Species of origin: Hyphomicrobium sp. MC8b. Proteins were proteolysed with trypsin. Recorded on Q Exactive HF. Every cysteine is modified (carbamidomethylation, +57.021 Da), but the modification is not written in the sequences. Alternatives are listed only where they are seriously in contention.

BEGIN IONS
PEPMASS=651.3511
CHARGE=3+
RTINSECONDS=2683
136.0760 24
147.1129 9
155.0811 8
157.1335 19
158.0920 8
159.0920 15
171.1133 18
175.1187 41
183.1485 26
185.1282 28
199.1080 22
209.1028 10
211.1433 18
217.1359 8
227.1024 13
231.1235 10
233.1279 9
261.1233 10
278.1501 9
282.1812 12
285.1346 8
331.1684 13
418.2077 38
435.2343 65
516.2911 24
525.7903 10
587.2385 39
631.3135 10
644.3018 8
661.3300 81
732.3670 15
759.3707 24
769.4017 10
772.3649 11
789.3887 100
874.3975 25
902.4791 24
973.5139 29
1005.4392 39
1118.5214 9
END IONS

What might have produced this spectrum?
  TPAKHFSPLAIGAPEPYR, probability 99%

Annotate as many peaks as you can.
imm. Y at 136.0760, y1-NH3 at 158.0920, a2 at 171.1133, y1 at 175.1187, PL-CO internal at 183.1485, b2 at 199.1080, PL internal at 211.1433, PE internal at 227.1024, PY-CO internal at 233.1279, PY internal at 261.1233, PLA internal at 282.1812, HF internal at 285.1346, y5 2+ at 331.1684, y3-NH3 at 418.2077, y3 at 435.2343, b10 2+ at 525.7903, y5-NH3 at 644.3018, y5 at 661.3300, y6 at 732.3670, b7 at 769.4017, y7-NH3 at 772.3649, y7 at 789.3887, y8 at 902.4791, y9 at 973.5139
Likely co-fragmented peptide: LAIMDQDGANVR (2+, m/z 651.83): b2 at 185.1282, y5 at 516.2911, y6 at 631.3135, y7 at 759.3707, y8 at 874.3975, y9 at 1005.4392, y10 at 1118.5214